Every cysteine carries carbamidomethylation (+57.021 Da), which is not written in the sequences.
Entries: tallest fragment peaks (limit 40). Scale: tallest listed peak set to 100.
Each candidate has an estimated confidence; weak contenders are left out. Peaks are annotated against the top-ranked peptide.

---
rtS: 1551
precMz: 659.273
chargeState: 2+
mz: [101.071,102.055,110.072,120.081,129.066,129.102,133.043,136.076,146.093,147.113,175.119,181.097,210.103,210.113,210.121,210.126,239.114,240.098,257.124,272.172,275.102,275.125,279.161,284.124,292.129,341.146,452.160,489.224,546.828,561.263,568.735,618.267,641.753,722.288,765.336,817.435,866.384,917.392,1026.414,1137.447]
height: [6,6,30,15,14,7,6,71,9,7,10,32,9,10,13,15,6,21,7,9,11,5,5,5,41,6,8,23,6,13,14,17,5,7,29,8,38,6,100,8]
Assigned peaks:
  175.119 y(1) +R
  272.172 y(2) +P
  489.224 y(4) +GC
  618.267 y(5) +E
  765.336 y(6) +F
  866.384 y(7) +T
  1026.414 y(8) +C
  292.129 b(2) +YQ
  452.160 b(3) +C
  1137.447 y(9)-NH3
  568.735 y(9)-H2O(2+)
  275.102 b(2)-NH3
  101.071 immonium Q
  102.055 immonium E
  120.081 immonium F
  133.043 immonium C(cam)
  136.076 immonium Y
Sequence: YQCTFEGCPR [high]
PTMs: only the fixed ones
Molecular formula: C55H80N16O18S2
Calculated monoisotopic mass: 1316.5278 Da
Intensity explained: 63%
Backbone bonds with an ion: 7 of 9
Protein match: Metal regulatory transcription factor 1 (MTF1, Q14872)
Taxon: Homo sapiens
Order not fixed by the main ion series: Y1-Q2, G7-C8

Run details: The sample comes from Homo sapiens. Sample details: strain: U2OS; material: cells; method: Q Exactive HF; fraction: F2. Digestion enzyme: trypsin. Fragmentation used: HCD.